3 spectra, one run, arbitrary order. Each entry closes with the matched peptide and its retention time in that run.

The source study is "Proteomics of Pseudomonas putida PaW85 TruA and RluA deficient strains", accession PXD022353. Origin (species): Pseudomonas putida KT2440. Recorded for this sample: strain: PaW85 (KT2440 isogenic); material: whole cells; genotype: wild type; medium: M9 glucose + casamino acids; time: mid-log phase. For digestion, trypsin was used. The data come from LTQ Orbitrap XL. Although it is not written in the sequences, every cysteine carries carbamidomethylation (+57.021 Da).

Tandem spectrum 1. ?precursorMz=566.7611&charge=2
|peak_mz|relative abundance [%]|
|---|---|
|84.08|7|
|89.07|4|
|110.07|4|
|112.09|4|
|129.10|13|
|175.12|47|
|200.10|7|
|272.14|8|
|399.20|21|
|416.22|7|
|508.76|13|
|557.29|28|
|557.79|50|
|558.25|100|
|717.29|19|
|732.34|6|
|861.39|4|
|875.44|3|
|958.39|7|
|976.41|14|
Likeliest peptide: RDEANMPGSR
Certainty: 0.99
Peak labels:
558.25  p-NH3++
175.12  y1
399.20  y4-NH3
717.29  b6
976.41  y9
272.14  b2
416.22  y4
958.39  b9
732.34  y7
112.09  imm. R-NH3
861.39  y8
Retention time: 32.5 min

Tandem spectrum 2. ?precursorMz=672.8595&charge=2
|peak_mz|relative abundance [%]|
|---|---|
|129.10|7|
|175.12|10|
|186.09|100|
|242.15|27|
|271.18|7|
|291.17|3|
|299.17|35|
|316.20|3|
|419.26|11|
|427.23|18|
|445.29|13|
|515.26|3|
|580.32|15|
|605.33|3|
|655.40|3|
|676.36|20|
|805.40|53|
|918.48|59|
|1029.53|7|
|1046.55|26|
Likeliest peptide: ANIQIEAADKSGK
Certainty: 0.99
Peak labels:
186.09  b2
918.48  y9
805.40  y8
299.17  b3
242.15  internal IQ
1046.55  y10
676.36  y7
427.23  b4
580.32  y11++
419.26  y4
271.18  a3
129.10  y1-H2O
1029.53  y10-NH3
291.17  y3
515.26  y10-NH3++
605.33  y6
Retention time: 50.9 min

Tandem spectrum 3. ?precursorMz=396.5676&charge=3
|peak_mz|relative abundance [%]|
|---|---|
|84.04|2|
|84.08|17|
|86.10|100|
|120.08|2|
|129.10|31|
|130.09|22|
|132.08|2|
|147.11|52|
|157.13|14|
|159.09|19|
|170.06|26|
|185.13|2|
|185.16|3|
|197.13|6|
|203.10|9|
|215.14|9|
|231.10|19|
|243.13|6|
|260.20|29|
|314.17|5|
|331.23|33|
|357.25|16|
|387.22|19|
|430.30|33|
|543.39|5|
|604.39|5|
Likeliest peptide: TEIEATLVALK
Certainty: 0.99
Peak labels:
86.10  imm. L/I
147.11  y1
430.30  y4
331.23  y3
129.10  y1-H2O
260.20  y2
130.09  y1-NH3
231.10  b2
84.08  imm. K-NH3
157.13  internal AL-CO
203.10  a2
215.14  internal TL
197.13  internal TL-H2O
243.13  internal EI
543.39  y5
314.17  internal IEA
84.04  imm. E-H2O
185.13  internal AL
Retention time: 154.3 min